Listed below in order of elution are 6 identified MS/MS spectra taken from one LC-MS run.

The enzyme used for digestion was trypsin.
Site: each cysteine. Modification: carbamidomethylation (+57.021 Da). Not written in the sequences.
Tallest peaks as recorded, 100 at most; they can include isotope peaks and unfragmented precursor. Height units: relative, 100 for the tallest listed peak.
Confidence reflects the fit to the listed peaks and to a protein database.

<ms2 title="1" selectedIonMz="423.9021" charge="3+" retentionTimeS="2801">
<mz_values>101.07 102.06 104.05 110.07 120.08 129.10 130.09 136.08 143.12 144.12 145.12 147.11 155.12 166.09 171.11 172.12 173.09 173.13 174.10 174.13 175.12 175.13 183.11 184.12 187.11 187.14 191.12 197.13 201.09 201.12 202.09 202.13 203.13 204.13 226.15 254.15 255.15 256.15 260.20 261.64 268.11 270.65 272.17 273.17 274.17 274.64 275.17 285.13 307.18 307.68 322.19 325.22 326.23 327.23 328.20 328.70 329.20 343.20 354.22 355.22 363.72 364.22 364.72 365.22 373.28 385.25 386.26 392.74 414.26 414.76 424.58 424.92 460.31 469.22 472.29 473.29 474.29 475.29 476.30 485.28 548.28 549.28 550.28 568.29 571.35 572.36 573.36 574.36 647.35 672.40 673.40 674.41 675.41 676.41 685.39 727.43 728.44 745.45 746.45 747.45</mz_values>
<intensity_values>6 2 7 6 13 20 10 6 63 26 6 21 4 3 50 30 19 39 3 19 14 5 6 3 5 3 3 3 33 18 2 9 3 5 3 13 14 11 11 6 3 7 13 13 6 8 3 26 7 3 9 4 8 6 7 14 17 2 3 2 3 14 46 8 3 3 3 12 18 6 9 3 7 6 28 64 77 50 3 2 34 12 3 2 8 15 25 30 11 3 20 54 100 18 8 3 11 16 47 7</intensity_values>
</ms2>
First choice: FHPSVNQSIIK
Conf.: 90%
Not ruled out: nothing close
Assignments: 101.07 [imm. Q], 110.07 [imm. H], 120.08 [imm. F], 129.10 [y1-H2O], 130.09 [y1-NH3], 147.11 [y1], 187.14 [y3++], 260.20 [y2], 285.13 [b2], 343.20 [y6-NH3++], 373.28 [y3], 460.31 [y4], 469.22 [b4], 568.29 [b5], 685.39 [y6-NH3]

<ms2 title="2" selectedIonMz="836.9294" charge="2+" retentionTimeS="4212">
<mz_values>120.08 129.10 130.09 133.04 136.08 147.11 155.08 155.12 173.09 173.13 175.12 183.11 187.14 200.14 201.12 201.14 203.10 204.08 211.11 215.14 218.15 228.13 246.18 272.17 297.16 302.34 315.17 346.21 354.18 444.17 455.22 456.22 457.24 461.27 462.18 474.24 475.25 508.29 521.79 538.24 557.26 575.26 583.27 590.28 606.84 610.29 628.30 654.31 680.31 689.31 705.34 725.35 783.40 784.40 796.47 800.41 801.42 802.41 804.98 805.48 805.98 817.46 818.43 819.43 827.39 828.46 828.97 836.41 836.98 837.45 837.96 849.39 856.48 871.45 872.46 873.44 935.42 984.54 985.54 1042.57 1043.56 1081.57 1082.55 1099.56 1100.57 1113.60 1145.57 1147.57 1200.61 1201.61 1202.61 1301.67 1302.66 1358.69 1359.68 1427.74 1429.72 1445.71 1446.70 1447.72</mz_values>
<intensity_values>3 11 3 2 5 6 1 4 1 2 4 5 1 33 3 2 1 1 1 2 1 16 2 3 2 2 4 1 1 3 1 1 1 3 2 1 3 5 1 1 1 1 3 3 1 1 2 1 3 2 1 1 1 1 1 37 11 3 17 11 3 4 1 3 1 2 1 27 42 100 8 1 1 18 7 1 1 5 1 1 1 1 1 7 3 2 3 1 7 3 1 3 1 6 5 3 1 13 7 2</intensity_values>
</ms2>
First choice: NISGTTDLAPLDEQAK
Conf.: 90%
Not ruled out: nothing close
Assignments: 129.10 [y1-H2O], 130.09 [y1-NH3], 147.11 [y1], 200.14 [a2], 201.12 [y2-NH3], 201.14 [a2 isotope], 203.10 [internal TT], 211.11 [b2-NH3], 218.15 [y2], 228.13 [b2], 297.16 [b3-H2O], 315.17 [b3], 346.21 [y3], 354.18 [b4-H2O], 444.17 [internal DEQA], 455.22 [b5-H2O], 457.24 [y4-H2O], 475.25 [y4], 557.26 [b6-NH3], 583.27 [internal PLDEQ], 590.28 [y5], 654.31 [internal PLDEQA], 689.31 [b7], 800.41 [y7], 801.42 [y7 isotope], 802.41 [y7 2nd isotope], 871.45 [y8], 872.46 [y8 isotope], 873.44 [b9], 984.54 [y9], 985.54 [y9 isotope], 1099.56 [y10], 1100.57 [y10 isotope], 1200.61 [y11], 1201.61 [y11 isotope], 1202.61 [y11 2nd isotope], 1301.67 [y12], 1302.66 [y12 isotope], 1358.69 [y13], 1445.71 [y14], 1446.70 [y14 isotope], 1447.72 [y14 2nd isotope]

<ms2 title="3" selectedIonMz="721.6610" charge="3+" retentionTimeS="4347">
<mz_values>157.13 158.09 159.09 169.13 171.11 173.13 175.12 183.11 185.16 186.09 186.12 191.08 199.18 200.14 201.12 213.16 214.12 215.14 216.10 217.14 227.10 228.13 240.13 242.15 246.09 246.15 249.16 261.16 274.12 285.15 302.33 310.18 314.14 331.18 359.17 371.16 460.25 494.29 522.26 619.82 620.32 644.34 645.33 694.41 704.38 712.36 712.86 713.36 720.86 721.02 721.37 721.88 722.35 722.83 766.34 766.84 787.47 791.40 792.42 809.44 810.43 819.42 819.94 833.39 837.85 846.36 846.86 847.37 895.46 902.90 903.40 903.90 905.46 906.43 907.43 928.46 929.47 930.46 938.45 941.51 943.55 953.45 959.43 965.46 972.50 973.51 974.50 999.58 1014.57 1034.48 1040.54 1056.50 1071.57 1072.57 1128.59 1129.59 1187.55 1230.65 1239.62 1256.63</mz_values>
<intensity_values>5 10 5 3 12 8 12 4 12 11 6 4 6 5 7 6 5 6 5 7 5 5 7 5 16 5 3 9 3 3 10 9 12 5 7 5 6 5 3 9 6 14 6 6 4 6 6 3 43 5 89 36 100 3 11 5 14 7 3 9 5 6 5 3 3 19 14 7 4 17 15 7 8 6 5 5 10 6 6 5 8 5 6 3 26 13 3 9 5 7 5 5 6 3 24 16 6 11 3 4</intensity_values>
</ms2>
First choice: GGMILCSQEMQDKYNFNK
Conf.: 99%
Not ruled out: nothing close
Assignments: 246.09 [b3], 261.16 [y2], 331.18 [a4], 359.17 [b4], 522.26 [y4], 766.34 [y12++], 766.84 [y12++ isotope], 837.85 [y13-NH3++], 846.36 [y13++], 846.86 [y13++ isotope], 847.37 [y13++ 2nd isotope], 902.90 [y14++], 903.40 [y14++ isotope], 903.90 [y14++ 2nd isotope], 928.46 [y7], 959.43 [y15++], 1056.50 [y8], 1187.55 [y9]

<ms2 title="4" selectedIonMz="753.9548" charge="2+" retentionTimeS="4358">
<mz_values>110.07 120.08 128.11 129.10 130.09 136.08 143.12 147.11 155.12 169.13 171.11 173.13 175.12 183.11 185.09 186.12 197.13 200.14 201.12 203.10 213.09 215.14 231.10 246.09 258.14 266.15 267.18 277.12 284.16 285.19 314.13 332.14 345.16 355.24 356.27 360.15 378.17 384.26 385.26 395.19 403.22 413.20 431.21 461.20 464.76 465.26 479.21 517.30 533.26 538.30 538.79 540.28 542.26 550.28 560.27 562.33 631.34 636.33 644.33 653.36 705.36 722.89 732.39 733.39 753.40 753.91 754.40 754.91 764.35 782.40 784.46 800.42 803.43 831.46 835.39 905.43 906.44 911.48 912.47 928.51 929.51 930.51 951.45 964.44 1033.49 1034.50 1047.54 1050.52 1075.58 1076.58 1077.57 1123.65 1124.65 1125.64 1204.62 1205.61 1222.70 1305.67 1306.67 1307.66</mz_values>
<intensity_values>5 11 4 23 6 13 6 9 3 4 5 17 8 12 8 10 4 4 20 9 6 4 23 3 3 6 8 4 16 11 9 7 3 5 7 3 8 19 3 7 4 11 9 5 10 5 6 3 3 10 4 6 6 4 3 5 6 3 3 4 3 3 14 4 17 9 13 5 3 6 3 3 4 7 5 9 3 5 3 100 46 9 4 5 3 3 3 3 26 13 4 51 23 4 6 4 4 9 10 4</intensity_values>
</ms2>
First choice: GKVVPELSLAPVAAR
Conf.: 90%
Not ruled out: nothing close
Assignments: 175.12 [y1], 186.12 [b2], 267.18 [b3-H2O], 285.19 [b3], 356.27 [a4], 384.26 [b4], 385.26 [b4 isotope], 562.33 [y11++], 784.46 [y8], 1123.65 [y11], 1124.65 [y11 isotope], 1222.70 [y12]

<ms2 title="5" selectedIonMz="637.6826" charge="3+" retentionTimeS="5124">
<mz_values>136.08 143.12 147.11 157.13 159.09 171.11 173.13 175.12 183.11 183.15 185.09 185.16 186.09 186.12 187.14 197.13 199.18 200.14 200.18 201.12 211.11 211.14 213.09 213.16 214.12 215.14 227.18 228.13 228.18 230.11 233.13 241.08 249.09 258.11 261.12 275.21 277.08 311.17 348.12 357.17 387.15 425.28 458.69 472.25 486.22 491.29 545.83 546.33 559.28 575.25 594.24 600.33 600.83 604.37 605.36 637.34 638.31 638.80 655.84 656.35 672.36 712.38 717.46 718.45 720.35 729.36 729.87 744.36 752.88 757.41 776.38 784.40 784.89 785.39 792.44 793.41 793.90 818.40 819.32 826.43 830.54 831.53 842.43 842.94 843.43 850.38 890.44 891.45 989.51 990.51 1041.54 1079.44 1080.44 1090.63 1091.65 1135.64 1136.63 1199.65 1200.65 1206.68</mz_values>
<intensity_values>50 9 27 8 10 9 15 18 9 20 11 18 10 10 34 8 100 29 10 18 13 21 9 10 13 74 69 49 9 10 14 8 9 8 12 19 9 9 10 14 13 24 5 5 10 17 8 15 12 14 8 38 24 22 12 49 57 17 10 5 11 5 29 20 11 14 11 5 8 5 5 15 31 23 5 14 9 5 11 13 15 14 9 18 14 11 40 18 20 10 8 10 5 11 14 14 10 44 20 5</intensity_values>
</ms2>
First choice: LLVQEEPIVAM[Oxidation]LSHSTK
Conf.: 99%
Not ruled out: nothing close
Assignments: 147.11 [y1], 159.09 [y3-H2O++], 199.18 [a2], 200.18 [a2 isotope], 227.18 [b2], 228.18 [b2 isotope], 357.17 [internal VQE], 387.15 [internal QEE], 472.25 [y4], 486.22 [internal VQEE], 559.28 [y5], 600.33 [y11++], 600.83 [y11++ isotope], 655.84 [y12-H2O++], 672.36 [y6], 712.38 [b6], 720.35 [y13-H2O++], 729.36 [y13++], 729.87 [y13++ isotope], 784.40 [y14-H2O++], 784.89 [y14-NH3++], 785.39 [y14-NH3++ isotope], 793.41 [y14++], 842.94 [y15++], 843.43 [y15++ isotope], 890.44 [y8], 891.45 [y8 isotope], 989.51 [y9], 1135.64 [y11-CH4SO], 1199.65 [y11], 1200.65 [y11 isotope]
Apparently also in the isolation window: M[Oxidation]EANLEDPYILITDKK, 3+, precursor 636.99. Ions: 275.21 [y2], 277.08 [b2], 348.12 [b3], 575.25 [b5], 819.32 [b7], 1079.44 [b9]

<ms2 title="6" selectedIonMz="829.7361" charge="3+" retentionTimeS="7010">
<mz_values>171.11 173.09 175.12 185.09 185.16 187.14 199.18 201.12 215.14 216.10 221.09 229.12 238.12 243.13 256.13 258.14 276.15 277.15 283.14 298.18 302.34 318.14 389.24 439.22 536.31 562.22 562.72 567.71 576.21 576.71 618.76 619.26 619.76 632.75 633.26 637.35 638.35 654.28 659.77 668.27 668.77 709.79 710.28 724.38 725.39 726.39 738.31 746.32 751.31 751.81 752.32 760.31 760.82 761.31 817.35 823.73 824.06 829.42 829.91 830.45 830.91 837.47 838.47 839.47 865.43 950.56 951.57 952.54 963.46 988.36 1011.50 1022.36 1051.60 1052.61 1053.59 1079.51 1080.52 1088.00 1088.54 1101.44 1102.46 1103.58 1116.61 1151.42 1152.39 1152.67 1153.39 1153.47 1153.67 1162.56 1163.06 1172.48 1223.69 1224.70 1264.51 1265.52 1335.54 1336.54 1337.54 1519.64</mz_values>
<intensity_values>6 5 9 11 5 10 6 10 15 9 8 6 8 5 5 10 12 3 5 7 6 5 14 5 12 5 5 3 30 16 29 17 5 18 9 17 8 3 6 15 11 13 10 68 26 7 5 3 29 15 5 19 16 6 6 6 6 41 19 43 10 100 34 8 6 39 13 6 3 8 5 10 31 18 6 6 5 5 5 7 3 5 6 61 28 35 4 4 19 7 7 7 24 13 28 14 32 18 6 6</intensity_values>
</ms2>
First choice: YGNDDDRADEIATTLLSTFLEK
Conf.: 99%
Not ruled out: nothing close
Assignments: 173.09 [internal AT], 187.14 [internal TL-CO], 201.12 [internal LS], 215.14 [internal TL], 221.09 [b2], 243.13 [internal EI], 258.14 [y2-H2O], 276.15 [y2], 277.15 [y2 isotope], 389.24 [y3], 536.31 [y4], 567.71 [b10-NH3++], 576.21 [b10++], 576.71 [b10++ isotope], 632.75 [b11++], 633.26 [b11++ isotope], 637.35 [y5], 638.35 [y5 isotope], 659.77 [b12-NH3++], 668.27 [b12++], 668.77 [b12++ isotope], 709.79 [b13-H2O++], 710.28 [b13-NH3++], 724.38 [y6], 725.39 [y6 isotope], 760.31 [b14-H2O++], 760.82 [b14-H2O++ isotope], 761.31 [b14-H2O++ 2nd isotope], 817.35 [b15-NH3++], 823.73 [precursor-H2O+++], 824.06 [precursor-H2O+++ isotope], 837.47 [y7], 838.47 [y7 isotope], 950.56 [y8], 951.57 [y8 isotope], 1022.36 [b9], 1051.60 [y9], 1052.61 [y9 isotope], 1151.42 [b10], 1162.56 [y21++], 1163.06 [y21++ isotope], 1223.69 [y11], 1224.70 [y11 isotope], 1264.51 [b11], 1265.52 [b11 isotope], 1335.54 [b12], 1336.54 [b12 isotope], 1337.54 [b12 2nd isotope], 1519.64 [b14-H2O]